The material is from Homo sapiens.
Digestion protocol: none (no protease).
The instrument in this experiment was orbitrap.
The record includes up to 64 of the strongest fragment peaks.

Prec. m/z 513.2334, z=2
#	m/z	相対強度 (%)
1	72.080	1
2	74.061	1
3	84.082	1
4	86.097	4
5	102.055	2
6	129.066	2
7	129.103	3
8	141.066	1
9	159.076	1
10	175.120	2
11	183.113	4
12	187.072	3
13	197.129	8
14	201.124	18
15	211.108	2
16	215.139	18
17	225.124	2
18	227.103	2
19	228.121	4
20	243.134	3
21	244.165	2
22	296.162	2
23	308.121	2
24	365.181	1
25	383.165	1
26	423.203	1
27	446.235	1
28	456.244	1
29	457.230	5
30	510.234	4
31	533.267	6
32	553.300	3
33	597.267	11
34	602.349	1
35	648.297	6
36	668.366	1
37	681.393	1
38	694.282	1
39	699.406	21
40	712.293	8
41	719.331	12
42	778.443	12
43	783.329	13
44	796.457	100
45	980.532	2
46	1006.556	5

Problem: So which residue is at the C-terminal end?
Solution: It is arginine (R).

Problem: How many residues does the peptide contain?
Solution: Its length is 9 residues.

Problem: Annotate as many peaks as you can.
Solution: y1 +R (175.12) | y3 +M(ox)T (423.20) | y4 +S (510.23) | y5 +S (597.27) | y6 +D (712.29) | y7 +A (783.33) | b2 +EI (243.13) | y4-CH4SO (446.24) | y5-CH4SO (533.27) | y6-CH4SO (648.30) | y6-H2O (694.28) | y7-CH4SO (719.33) | y7-H2O++ (383.17) | b2-H2O (225.12) | b3-H2O (296.16) | a1 (102.06) | a2 (215.14) | immonium T (74.06) | immonium L/I (86.10)

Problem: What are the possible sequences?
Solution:
1) EIADSSM(ox)TR | 0.99